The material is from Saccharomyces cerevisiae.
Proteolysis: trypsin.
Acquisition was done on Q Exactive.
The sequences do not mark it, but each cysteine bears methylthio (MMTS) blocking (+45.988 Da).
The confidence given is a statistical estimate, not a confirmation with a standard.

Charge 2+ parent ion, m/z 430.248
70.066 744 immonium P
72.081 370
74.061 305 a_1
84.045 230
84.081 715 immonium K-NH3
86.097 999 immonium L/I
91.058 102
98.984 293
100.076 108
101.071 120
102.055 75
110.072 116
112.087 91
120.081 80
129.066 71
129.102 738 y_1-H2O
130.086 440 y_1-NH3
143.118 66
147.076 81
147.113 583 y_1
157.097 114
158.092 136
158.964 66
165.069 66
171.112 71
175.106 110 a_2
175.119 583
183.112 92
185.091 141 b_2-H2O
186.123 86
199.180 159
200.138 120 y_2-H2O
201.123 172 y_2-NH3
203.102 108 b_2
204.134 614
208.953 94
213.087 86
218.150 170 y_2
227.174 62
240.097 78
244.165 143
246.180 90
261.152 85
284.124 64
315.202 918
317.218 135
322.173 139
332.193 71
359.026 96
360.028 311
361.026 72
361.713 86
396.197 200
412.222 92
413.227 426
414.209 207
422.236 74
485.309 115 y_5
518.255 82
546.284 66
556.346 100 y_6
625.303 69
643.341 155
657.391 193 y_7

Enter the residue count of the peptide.
9 amino acid residues.

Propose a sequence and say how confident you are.
TTTAGPLAK [confident]

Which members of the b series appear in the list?
b2.